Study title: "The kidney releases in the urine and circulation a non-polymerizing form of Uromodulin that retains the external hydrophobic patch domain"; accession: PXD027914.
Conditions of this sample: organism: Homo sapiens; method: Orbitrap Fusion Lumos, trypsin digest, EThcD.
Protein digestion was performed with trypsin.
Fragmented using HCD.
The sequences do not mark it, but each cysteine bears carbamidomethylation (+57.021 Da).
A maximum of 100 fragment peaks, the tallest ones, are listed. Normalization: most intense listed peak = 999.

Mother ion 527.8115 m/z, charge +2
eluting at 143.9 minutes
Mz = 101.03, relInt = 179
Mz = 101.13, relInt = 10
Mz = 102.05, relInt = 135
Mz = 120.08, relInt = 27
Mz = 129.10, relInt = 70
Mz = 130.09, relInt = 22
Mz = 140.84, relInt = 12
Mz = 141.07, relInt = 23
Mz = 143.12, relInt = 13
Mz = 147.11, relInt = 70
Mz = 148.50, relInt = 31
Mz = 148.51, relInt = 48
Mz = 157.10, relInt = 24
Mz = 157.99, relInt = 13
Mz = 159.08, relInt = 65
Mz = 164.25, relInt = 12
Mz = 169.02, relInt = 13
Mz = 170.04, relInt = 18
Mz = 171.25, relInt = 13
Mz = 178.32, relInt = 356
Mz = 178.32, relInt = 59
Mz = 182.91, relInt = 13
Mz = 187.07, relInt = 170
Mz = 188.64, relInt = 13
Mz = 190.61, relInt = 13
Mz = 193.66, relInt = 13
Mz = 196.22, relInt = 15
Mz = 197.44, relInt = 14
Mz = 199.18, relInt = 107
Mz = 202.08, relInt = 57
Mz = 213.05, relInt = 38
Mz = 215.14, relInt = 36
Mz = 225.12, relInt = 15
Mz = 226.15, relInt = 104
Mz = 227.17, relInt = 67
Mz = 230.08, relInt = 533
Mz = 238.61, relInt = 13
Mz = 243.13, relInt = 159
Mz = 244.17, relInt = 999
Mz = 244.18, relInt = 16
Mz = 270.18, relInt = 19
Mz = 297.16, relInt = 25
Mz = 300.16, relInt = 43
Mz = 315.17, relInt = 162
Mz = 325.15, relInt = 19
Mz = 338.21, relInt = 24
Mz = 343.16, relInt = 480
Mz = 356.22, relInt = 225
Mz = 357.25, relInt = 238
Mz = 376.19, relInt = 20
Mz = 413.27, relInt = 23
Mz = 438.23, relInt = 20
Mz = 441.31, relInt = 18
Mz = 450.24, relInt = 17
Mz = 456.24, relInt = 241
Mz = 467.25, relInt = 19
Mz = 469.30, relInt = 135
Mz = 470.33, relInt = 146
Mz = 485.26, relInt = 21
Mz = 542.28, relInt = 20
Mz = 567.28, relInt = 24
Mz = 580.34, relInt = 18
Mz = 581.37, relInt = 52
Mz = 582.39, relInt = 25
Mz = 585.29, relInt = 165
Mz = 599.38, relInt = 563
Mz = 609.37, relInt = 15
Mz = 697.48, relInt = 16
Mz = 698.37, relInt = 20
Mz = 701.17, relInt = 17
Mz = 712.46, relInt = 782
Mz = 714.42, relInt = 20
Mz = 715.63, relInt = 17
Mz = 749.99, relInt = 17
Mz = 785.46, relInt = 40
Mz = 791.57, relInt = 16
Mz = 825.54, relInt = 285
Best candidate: (carb)-GELLEILPK 45%; or (carb)-GELLELLPK 45%
Fragment ions, taking the likeliest candidate: 101.03: b1, 102.05: imm(E), 129.10: y1-H2O, 130.09: y1-NH3, 147.11: y1, 199.18: LL-CO internal, 202.08: a2, 215.14: EL-CO internal, 225.12: EL-H2O internal, 226.15: y2-H2O, 227.17: LL internal, 230.08: b2, 243.13: EL internal, 244.17: y2, 315.17: a3, 325.15: b3-H2O, 338.21: ELL-H2O internal, 343.16: b3, 356.22: ELL internal, 357.25: y3, 413.27: y7++, 438.23: b4-H2O, 456.24: b4, 469.30: LLEI internal, 470.33: y4, 485.26: ELLE internal, 567.28: b5-H2O, 581.37: y5-H2O, 585.29: b5, 599.38: y5, 698.37: b6, 712.46: y6, 825.54: y7